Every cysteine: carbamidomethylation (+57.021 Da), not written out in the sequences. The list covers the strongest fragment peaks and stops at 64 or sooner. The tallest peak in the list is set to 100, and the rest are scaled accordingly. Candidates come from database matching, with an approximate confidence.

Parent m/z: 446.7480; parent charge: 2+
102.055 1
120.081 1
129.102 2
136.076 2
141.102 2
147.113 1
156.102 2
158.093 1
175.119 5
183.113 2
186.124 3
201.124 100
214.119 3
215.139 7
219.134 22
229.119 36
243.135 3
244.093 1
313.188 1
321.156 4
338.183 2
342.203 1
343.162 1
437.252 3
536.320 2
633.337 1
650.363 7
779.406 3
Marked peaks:
102.055 immonium E
136.076 immonium Y
158.093 y_1-NH3
175.119 y_1
215.139 a_2
243.135 b_2
321.156 y_2-NH3
338.183 y_2
437.252 y_3
536.320 y_4
633.337 y_5-NH3
650.363 y_5
779.406 y_6
Hits: {"LENVVYR": "confident, 99%"}
Molecular formula: C40H65N11O12; Mass error: +0.0 ppm; Backbone bonds with an ion: 6 of 6; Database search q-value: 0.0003; From protein: Small ribosomal subunit protein uS4 (rpsD, Q8RE43); Residues: 90-96; Measured neutral mass: 891.481 Da

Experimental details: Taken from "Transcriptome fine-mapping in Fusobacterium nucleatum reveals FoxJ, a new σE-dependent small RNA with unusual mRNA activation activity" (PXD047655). The biological source of the sample is Fusobacterium nucleatum subsp. nucleatum ATCC 23726. The sample: strain: ATCC 23726; material: cells; genome: NZ_CP028109.1. The proteins were cleaved with trypsin. Instrument used: Orbitrap Fusion. Fragmentation used: HCD.